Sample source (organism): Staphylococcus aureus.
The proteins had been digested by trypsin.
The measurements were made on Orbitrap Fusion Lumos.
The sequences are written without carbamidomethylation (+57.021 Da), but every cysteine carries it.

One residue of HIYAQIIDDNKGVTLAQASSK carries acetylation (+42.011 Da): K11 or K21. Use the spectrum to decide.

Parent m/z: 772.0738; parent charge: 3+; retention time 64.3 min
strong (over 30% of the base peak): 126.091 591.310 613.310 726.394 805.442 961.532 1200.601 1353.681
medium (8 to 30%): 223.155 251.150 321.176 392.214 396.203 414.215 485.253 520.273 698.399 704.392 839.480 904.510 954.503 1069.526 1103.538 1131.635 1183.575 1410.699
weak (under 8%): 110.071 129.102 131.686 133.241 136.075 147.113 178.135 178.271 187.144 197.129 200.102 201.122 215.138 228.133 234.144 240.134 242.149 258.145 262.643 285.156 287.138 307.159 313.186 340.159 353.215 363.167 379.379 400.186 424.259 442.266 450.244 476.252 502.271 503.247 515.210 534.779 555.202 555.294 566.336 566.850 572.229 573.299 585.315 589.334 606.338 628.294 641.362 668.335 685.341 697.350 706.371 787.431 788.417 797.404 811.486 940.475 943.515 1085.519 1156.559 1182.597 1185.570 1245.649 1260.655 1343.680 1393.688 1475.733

y6 at 591.310, y8 at 805.442 and y10 at 961.532 can be explained by K11 but not by K21. Answer: K11 (HIYAQIIDDNK(ac)GVTLAQASSK).

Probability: 90%
Labelled peaks:
ion	m/z
y10	961.532
y8	805.442
b6	726.394
b5	613.310
y6	591.310
b11	1353.681
imm(K(ac)-NH3)	126.091
b10	1183.575
b7	839.480
a2	223.155
b2	251.150
y7	704.392
y9	904.510
y4	392.214
b9	1069.526
b12	1410.699
b8	954.503
y5	520.273
b4	485.253
y3	321.176
b3-H2O	396.203
a6	698.399
b3	414.215
y11	1131.635
y14	1475.733
int DDNK(ac)	515.210
imm(H)	110.071
int YAQ	363.167
int IYAQ	476.252
y2	234.144
y5-NH3	503.247
b12-NH3	1393.688
int TL-CO	187.144
y1-H2O	129.102
y10-H2O	943.515
a5	585.315
int AQ	200.102
y1	147.113
y13-NH3	1343.680
a7	811.486
y8-H2O	787.431
int NK(ac)	285.156
y8-NH3	788.417
b11-H2O²⁺	668.335
int AQI	313.186
int GVT-H2O	240.134
int K(ac)G	228.133
int GVT	258.145
int TL	215.138
b14-NH3²⁺	797.404
int DNK(ac)	400.186
b5²⁺	307.159
y6-H2O	573.299
int QI	242.149
int VT	201.122
imm(Y)	136.075
int TL-H2O	197.129